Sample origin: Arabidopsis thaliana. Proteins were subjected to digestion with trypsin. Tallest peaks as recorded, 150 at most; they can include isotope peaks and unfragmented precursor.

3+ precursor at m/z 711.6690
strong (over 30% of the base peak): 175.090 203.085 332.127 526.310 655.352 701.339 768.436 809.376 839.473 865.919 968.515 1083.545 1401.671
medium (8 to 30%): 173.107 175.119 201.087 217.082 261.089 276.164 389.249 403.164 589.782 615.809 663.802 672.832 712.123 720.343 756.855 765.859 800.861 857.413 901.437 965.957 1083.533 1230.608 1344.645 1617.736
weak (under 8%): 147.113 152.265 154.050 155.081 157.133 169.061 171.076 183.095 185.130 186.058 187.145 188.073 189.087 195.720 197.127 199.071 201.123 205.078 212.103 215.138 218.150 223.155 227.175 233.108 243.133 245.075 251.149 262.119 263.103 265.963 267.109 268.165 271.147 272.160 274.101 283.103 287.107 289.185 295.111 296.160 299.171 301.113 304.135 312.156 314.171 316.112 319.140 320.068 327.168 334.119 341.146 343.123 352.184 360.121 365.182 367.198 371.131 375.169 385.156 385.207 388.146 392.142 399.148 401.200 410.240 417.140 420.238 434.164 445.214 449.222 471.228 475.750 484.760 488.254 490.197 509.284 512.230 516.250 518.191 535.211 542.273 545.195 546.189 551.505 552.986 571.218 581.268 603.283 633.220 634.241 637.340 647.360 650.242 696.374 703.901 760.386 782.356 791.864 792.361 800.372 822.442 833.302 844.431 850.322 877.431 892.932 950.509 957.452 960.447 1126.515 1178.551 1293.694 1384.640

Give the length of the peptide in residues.
Peptide length = 19 residues.

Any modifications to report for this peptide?
No modification to report.

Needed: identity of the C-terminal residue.
The residue is arginine (R).

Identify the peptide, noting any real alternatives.
- AMEALSEGNFDEAIEHLTR [99%]

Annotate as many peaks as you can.
175.09 is a2, 175.12 is y1, 187.15 is internal-LT-CO, 189.09 is internal-SE-CO, 197.13 is internal-LT-H2O, 199.07 is internal-SE-H2O, 201.09 is internal-EA, 201.12 is internal-LS, 203.09 is b2, 215.14 is internal-LT, 217.08 is internal-SE, 223.16 is internal-HL-CO, 243.13 is internal-IE, 245.08 is internal-DE, 251.15 is internal-HL, 261.09 is internal-ME, 262.12 is internal-NF, 263.10 is internal-FD, 267.11 is internal-EH, 272.16 is internal-ALS, 274.10 is internal-SEG, 276.16 is y2, 283.10 is internal-EGN-H2O, 296.16 is internal-EAL-H2O, 301.11 is internal-EGN, 304.14 is a3, 314.17 is internal-EAL, 316.11 is internal-DEA, 319.14 is internal-GNF, 332.13 is b3, 375.17 is a4, 385.16 is b4-H2O, 388.15 is internal-SEGN, 389.25 is y3, 392.14 is internal-FDE, 401.20 is internal-EALS, 403.16 is b4, 420.24 is y7²⁺, 434.16 is internal-GNFD, 475.75 is y8-H2O²⁺, 484.76 is y8²⁺, 488.25 is a5, 509.28 is y4-NH3, 516.25 is b5, 526.31 is y4, 542.27 is y9²⁺, 603.28 is b6, 615.81 is y10²⁺, 637.34 is y5-H2O, 655.35 is y5, 672.83 is y11²⁺, 701.34 is y12²⁺, 756.86 is y13-H2O²⁺, 765.86 is y13²⁺, 768.44 is y6, 800.37 is y14-H2O²⁺, 800.86 is y14-NH3²⁺, 809.38 is y14²⁺, 822.44 is y7-NH3, 839.47 is y7, 857.41 is y15-NH3²⁺, 865.92 is y15²⁺, 892.93 is y16-NH3²⁺, 901.44 is y16²⁺, 950.51 is y8-H2O, 957.45 is y17-NH3²⁺, 965.96 is y17²⁺, 968.52 is y8, 1083.55 is y9, 1230.61 is y10, 1344.65 is y11, 1384.64 is y12-NH3, 1401.67 is y12, 1617.74 is y14

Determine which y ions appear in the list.
y1, y2, y3, y4, y5, y6, y7, y8, y9, y10, y11, y12, y13, y14, y15, y16 and y17.

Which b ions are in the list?
b2, b3, b4, b5 and b6.

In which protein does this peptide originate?
FAM10 family protein At4g22670 (At4g22670, Q93YR3), residues 130 to 148 (not unique: other genes encoding it, 1).